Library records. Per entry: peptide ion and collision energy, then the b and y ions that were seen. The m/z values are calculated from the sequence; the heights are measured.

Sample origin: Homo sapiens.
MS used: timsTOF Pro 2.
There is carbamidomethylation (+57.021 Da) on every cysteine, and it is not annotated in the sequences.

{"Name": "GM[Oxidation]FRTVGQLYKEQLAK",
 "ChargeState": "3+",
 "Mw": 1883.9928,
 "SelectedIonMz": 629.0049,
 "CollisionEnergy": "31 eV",
 "mz_values": [331.234, 440.250, 459.293, 496.792, 503.761, 560.822, 588.335, 589.332, 609.281, 649.340, 708.350, 713.861, 716.430, 765.371, 777.890, 834.432, 869.951, 879.493, 893.430, 992.578, 1006.514, 1169.577, 1297.672],
 "intensity_values": [50, 100, 73, 89, 79, 88, 56, 36, 66, 53, 47, 17, 72, 56, 58, 87, 13, 48, 30, 67, 78, 39, 52],
 "assignment": ["y(3)", "y(7)++", "y(4)", "y(8)++", "b(9)++", "y(9)++", "y(5)", "y(10)++", "b(5)", "b(11)++", "b(6)", "b(12)++", "y(6)", "b(7)", "b(13)++", "b(14)++", "b(15)++", "y(7)", "b(8)", "y(8)", "b(9)", "b(10)", "b(11)"]}

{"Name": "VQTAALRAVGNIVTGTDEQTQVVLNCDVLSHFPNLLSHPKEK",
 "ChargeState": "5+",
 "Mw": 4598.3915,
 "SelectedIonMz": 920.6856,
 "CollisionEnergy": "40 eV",
 "mz_values": [228.134, 329.182, 400.219, 471.256, 501.303, 541.309, 581.833, 584.340, 597.851, 638.362, 647.385, 655.367, 697.909, 725.394, 776.944, 811.478, 834.457, 838.478, 873.489, 898.979, 910.547, 931.002, 951.562, 963.008, 967.568, 1068.039, 1081.611, 1124.581, 1162.658, 1174.115, 1176.630, 1194.695, 1223.649, 1287.678, 1293.764, 1394.811, 1446.785],
 "intensity_values": [21, 21, 45, 26, 13, 100, 33, 34, 49, 36, 38, 52, 52, 16, 47, 14, 33, 20, 17, 51, 7, 32, 24, 52, 28, 29, 18, 32, 33, 32, 31, 16, 21, 33, 27, 4, 8],
 "assignment": ["b(2)", "b(3)", "b(4)", "b(5)", "y(4)", "b(11)++", "y(10)++", "b(6)", "b(12)++", "y(5)", "b(13)++", "y(11)++", "b(14)++", "y(6)", "b(16)++", "b(8)", "b(17)++", "y(7)", "y(15)++", "b(18)++", "b(9)", "y(16)++", "y(8)", "b(19)++", "b(10)", "y(18)++", "b(11)", "y(19)++", "y(10)", "y(20)++", "b(23)++", "b(12)", "y(21)++", "y(22)++", "b(13)", "b(14)", "y(12)"]}

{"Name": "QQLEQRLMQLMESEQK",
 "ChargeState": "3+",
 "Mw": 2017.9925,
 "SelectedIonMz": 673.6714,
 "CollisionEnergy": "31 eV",
 "mz_values": [376.168, 432.710, 491.246, 496.740, 499.251, 620.289, 634.843, 696.852, 751.329, 764.884, 808.400, 825.403, 864.413, 881.945, 945.974, 992.472],
 "intensity_values": [96, 66, 38, 88, 26, 61, 34, 68, 52, 93, 100, 66, 25, 68, 65, 63],
 "assignment": ["y(6)++", "y(7)++", "y(4)", "y(8)++", "b(4)", "y(5)", "b(10)++", "y(11)++", "y(6)", "b(12)++", "b(13)++", "y(13)++", "y(7)", "y(14)++", "y(15)++", "y(8)"]}

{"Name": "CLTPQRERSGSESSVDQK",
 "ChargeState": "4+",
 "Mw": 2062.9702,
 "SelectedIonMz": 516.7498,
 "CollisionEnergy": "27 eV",
 "mz_values": [274.122, 275.171, 375.170, 390.198, 489.267, 512.233, 576.299, 600.281, 663.331, 701.331, 788.363, 837.897, 845.411, 879.405, 885.425],
 "intensity_values": [74, 70, 33, 70, 42, 100, 38, 19, 65, 49, 46, 55, 94, 41, 64],
 "assignment": ["b(2)", "y(2)", "b(3)", "y(3)", "y(4)", "y(10)++", "y(5)", "b(5)", "y(6)", "b(12)++", "b(14)++", "b(15)++", "y(15)++", "y(8)", "b(7)"]}

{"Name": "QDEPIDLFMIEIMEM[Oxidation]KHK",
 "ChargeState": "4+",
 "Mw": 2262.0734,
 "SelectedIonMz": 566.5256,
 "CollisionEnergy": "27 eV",
 "mz_values": [344.676, 587.802, 653.322, 698.299, 726.856, 811.383, 819.385, 840.912, 932.469],
 "intensity_values": [6, 83, 54, 55, 100, 71, 71, 78, 55],
 "assignment": ["y(5)++", "y(9)++", "y(10)++", "b(6)", "y(11)++", "b(7)", "y(6)", "y(13)++", "y(7)"]}

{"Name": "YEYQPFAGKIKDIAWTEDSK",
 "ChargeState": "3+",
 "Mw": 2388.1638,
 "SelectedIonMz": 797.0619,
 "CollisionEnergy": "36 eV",
 "mz_values": [234.145, 293.113, 349.172, 478.214, 579.262, 584.235, 596.796, 720.862, 745.896, 765.341, 777.404, 836.378, 854.949, 899.393, 903.475, 949.463, 967.505, 1021.007, 1049.036, 1064.490, 1078.520, 1084.510, 1113.557, 1192.584, 1305.668],
 "intensity_values": [52, 40, 35, 34, 51, 71, 68, 80, 54, 55, 73, 25, 53, 26, 100, 47, 37, 91, 95, 30, 41, 50, 47, 46, 50],
 "assignment": ["y(2)", "b(2)", "y(3)", "y(4)", "y(5)", "b(4)", "y(10)++", "b(12)++", "y(13)++", "y(6)", "b(13)++", "y(7)", "y(15)++", "b(7)", "y(16)++", "y(8)", "y(17)++", "b(17)++", "y(18)++", "y(9)", "b(18)++", "b(9)", "y(19)++", "y(10)", "y(11)"]}

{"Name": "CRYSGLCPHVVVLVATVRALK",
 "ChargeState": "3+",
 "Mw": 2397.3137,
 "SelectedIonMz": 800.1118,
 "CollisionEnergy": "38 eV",
 "mz_values": [449.189, 566.245, 567.234, 586.404, 615.779, 665.313, 687.451, 714.847, 751.482, 758.488, 771.389, 820.924, 857.557, 897.371, 970.641, 1069.709, 1126.611, 1168.778, 1267.846],
 "intensity_values": [24, 100, 35, 27, 57, 75, 16, 46, 52, 32, 38, 33, 35, 18, 23, 28, 9, 46, 24],
 "assignment": ["b(7)++", "b(9)++", "b(4)", "y(5)", "b(10)++", "b(11)++", "y(6)", "b(12)++", "y(14)++", "y(7)", "b(13)++", "b(14)++", "y(8)", "b(7)", "y(9)", "y(10)", "b(20)++", "y(11)", "y(12)"]}

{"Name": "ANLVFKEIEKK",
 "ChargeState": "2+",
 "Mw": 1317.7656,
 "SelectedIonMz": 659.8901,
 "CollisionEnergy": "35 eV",
 "mz_values": [275.208, 299.171, 398.240, 404.250, 545.308, 646.377, 774.472, 921.540, 1020.609, 1044.572, 1172.667],
 "intensity_values": [52, 77, 36, 39, 38, 5, 29, 100, 38, 44, 39],
 "assignment": ["y(2)", "b(3)", "b(4)", "y(3)", "b(5)", "y(5)", "y(6)", "y(7)", "y(8)", "b(9)", "b(10)"]}

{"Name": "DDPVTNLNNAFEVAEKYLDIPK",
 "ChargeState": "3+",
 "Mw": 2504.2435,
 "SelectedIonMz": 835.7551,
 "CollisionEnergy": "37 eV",
 "mz_values": [231.061, 244.166, 328.114, 357.250, 427.182, 472.277, 503.284, 528.230, 538.803, 585.361, 588.337, 642.273, 652.858, 726.393, 755.357, 761.911, 818.933, 869.400, 875.954, 876.519, 879.421, 932.496, 960.952, 983.443, 989.518, 1005.562, 1017.494, 1040.042, 1075.008, 1076.599, 1089.576, 1138.102, 1175.667, 1304.710, 1451.778, 1522.815, 1629.739],
 "intensity_values": [18, 24, 51, 19, 27, 11, 22, 34, 27, 21, 20, 9, 12, 17, 15, 14, 31, 6, 40, 18, 12, 30, 12, 13, 58, 8, 13, 100, 12, 6, 11, 9, 10, 14, 7, 4, 1],
 "assignment": ["b(2)", "y(2)", "b(3)", "y(3)", "b(4)", "y(4)", "y(8)++", "b(5)", "y(9)++", "y(5)", "y(10)++", "b(6)", "y(11)++", "y(12)++", "b(7)", "y(13)++", "y(14)++", "b(8)", "y(15)++", "y(7)", "b(16)++", "y(16)++", "b(17)++", "b(9)", "y(17)++", "y(8)", "b(18)++", "y(18)++", "b(19)++", "y(9)", "y(19)++", "y(20)++", "y(10)", "y(11)", "y(12)", "y(13)", "b(15)"]}

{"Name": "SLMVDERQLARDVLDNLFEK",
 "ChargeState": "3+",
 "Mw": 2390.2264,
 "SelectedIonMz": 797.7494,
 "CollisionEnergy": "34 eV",
 "mz_values": [276.155, 423.224, 536.776, 650.346, 650.351, 707.859, 871.449, 878.462, 923.495, 928.470, 985.012, 1030.542, 1058.546, 1096.062, 1123.068],
 "intensity_values": [13, 34, 76, 90, 83, 76, 81, 27, 33, 30, 45, 31, 100, 44, 48],
 "assignment": ["y(2)", "y(3)", "b(9)++", "b(11)++", "y(5)", "b(12)++", "b(15)++", "y(7)", "y(15)++", "b(16)++", "b(17)++", "y(17)++", "b(18)++", "y(18)++", "b(19)++"]}

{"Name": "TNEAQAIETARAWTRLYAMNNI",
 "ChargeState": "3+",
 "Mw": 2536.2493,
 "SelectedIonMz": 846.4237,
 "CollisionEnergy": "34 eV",
 "mz_values": [216.098, 246.145, 345.140, 360.188, 416.178, 491.228, 544.236, 562.265, 593.297, 615.273, 728.357, 754.893, 840.936, 850.429, 857.400, 905.457, 906.971, 958.448, 961.999, 988.503, 997.517, 1024.021, 1029.485, 1061.547, 1089.542, 1095.562, 1097.065, 1146.563, 1161.587, 1203.585, 1218.608],
 "intensity_values": [50, 68, 60, 73, 54, 42, 51, 59, 31, 33, 28, 46, 23, 56, 46, 60, 41, 4, 67, 39, 71, 100, 4, 47, 47, 87, 45, 57, 46, 43, 34],
 "assignment": ["b(2)", "y(2)", "b(3)", "y(3)", "b(4)", "y(4)", "b(5)", "y(5)", "b(11)++", "b(6)", "b(7)", "y(12)++", "y(14)++", "b(15)++", "b(8)", "y(15)++", "b(16)++", "b(9)", "y(16)++", "b(17)++", "y(17)++", "b(18)++", "b(10)", "y(18)++", "b(19)++", "y(9)", "y(19)++", "b(20)++", "y(20)++", "b(21)++", "y(21)++"]}

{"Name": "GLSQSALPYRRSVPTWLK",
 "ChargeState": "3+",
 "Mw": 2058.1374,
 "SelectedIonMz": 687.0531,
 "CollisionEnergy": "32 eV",
 "mz_values": [258.145, 260.197, 446.276, 473.235, 544.273, 615.341, 644.377, 657.357, 658.857, 701.901, 708.391, 756.918, 758.443, 793.962, 807.442, 830.477, 837.478, 900.481, 901.507, 945.023, 957.023, 1229.675],
 "intensity_values": [22, 21, 25, 20, 19, 19, 24, 13, 10, 36, 12, 22, 42, 28, 42, 18, 66, 33, 16, 100, 67, 8],
 "assignment": ["b(3)", "y(2)", "y(3)", "b(5)", "b(6)", "b(11)++", "y(5)", "b(7)", "b(12)++", "y(11)++", "b(13)++", "b(14)++", "y(12)++", "y(13)++", "b(15)++", "y(7)", "y(14)++", "b(16)++", "y(15)++", "y(16)++", "b(17)++", "b(11)"]}